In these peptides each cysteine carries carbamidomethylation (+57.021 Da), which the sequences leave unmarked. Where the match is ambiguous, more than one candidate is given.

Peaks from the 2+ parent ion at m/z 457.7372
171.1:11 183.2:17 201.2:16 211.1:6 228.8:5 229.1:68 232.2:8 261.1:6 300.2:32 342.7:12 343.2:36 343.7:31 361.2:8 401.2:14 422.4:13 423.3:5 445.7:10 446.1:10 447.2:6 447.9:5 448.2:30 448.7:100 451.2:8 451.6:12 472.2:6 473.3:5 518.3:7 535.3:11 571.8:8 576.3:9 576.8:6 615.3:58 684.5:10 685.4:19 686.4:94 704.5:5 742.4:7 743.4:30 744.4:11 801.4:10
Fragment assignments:
m/z 448.7: parent-H2O++
m/z 686.4: y7
m/z 229.1: b2
m/z 615.3: y6
m/z 300.2: b3
m/z 343.7: y7++
m/z 201.2: a2
m/z 401.2: y8++
m/z 801.4: y8
m/z 518.3: y5
m/z 261.1: y3
m/z 211.1: b2-H2O
ID: LDAPAWGGK
Match confidence: 0.99
Mods: none
Formula: C42H63N11O12
Calculated monoisotopic mass: 913.4658 Da
Cleavages seen: 5 of 8
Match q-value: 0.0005
Protein: Uncharacterized protein (AB1Y20_012930, A0AB34IMR4)
Location: 429-437
Organism: Prymnesium parvum
Residues whose order the peaks leave open: A5-W6, G7-K9

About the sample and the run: Source organism: Prymnesium parvum. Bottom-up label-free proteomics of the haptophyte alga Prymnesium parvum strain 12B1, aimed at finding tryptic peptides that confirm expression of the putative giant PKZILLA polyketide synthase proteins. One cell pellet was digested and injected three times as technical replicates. Experimental condition: strain: 12B1; material: lyophilized cell pellet; extract: tryptic peptides (urea/SDS lysate). The proteins had been digested by trypsin. The instrument in this experiment was Orbitrap Fusion; ions were fragmented by CID. Fragment masses are of low resolution, good to about 0.5 m/z.